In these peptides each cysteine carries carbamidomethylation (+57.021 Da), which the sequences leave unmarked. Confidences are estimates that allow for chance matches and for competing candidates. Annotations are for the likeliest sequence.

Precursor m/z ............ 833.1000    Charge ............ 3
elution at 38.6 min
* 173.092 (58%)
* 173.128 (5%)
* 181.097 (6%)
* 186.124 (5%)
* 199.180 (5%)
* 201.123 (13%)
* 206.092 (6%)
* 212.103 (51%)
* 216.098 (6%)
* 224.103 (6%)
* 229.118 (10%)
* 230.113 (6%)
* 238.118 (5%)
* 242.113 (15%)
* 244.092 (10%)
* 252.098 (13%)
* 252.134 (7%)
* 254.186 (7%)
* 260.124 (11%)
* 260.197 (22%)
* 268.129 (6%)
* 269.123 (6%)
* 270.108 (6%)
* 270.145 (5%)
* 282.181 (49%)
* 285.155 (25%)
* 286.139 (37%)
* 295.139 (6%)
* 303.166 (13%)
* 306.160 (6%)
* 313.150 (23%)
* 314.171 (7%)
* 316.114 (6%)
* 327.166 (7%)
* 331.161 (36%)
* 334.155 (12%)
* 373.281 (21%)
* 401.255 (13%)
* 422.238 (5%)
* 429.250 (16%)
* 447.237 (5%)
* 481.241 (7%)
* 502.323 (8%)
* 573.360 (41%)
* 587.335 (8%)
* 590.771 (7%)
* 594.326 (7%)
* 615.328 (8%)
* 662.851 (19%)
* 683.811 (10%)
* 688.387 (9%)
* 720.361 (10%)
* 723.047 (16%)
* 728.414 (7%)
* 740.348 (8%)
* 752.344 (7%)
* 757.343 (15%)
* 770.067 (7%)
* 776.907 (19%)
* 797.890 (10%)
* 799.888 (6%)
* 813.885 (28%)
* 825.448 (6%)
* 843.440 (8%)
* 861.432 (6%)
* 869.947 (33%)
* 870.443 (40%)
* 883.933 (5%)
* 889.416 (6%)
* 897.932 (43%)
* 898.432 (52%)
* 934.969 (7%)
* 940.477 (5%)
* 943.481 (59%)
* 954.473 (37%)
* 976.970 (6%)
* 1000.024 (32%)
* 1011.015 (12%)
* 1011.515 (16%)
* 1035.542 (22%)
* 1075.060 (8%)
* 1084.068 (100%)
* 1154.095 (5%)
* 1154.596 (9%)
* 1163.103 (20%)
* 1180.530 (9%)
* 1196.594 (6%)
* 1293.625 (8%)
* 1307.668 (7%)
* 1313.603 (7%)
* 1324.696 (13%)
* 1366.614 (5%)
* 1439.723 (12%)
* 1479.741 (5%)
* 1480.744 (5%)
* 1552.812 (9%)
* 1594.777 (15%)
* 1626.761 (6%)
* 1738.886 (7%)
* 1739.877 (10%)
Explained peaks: y2 +IK at 260.197, y3 +L at 373.281, y4 +E at 502.323, y5 +A at 573.360, y6 +D at 688.387, y7 +H at 825.448, y11 at 1324.696, y11^2 at 662.851, y12 +D at 1439.723, y12^2 at 720.361, y13 +L at 1552.812, y13^2 at 776.907, y14 +W at 1738.886, y14^2 at 869.947, y15^2 +F at 943.481, y16^2 +I at 1000.024, y17^2 +A at 1035.542, y18^2 +P at 1084.068, y20^2 +GT at 1163.103, b2 +AT at 173.092, b3 +G at 230.113, b4 +T at 331.161, y11-NH3 at 1307.668, y14-NH3^2 at 861.432, y15-NH3^2 at 934.969, y18-H2O^2 at 1075.060, y20-H2O^2 at 1154.095, y20-NH3^2 at 1154.596, b3-H2O at 212.103, b4-H2O at 313.150, b6-H2O at 481.241, b7-H2O at 594.326, a4 at 303.166, int(LD-CO) at 201.123, int(TN) at 216.098, int(LD) at 229.118, int(TGT-H2O) at 242.113, int(TPA-H2O) at 252.134, int(TGT) at 260.124, int(TPA) at 270.145, int(PAI) at 282.181, int(FW-CO) at 306.160, int(AEL) at 314.171, int(DAE) at 316.114, int(GTPA) at 327.166, int(FW) at 334.155, int(PAIF) at 429.250, int(IFW) at 447.237, int(PAIFW) at 615.328, int(PAIFWL) at 728.414, y14^2 isotope at 870.443, y14 isotope at 1739.877
Suggested sequence: ATGTPAIFWLDTNRQHDAELIK - 0.99
Modified residues: none; Formula: C112H173N31O34; Calculated monoisotopic mass: 2496.2761 Da; Error: +0.8 ppm; Cleavages seen: 16 of 21; Source protein: Isocitrate dehydrogenase [NADP] (icd, B6EIM0); Residues: 481-502; Taxon: Aliivibrio salmonicida

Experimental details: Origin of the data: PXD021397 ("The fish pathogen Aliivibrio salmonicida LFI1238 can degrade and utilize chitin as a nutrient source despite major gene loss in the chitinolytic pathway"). The analysed material came from Aliivibrio salmonicida LFI1238. Sample details: strain: LFI1238; medium: minimal medium with 1% beta-chitin as sole carbon source; time: mid-exponential phase. Protein cleavage by trypsin. Fragment spectra were generated by HCD and measured on Q Exactive.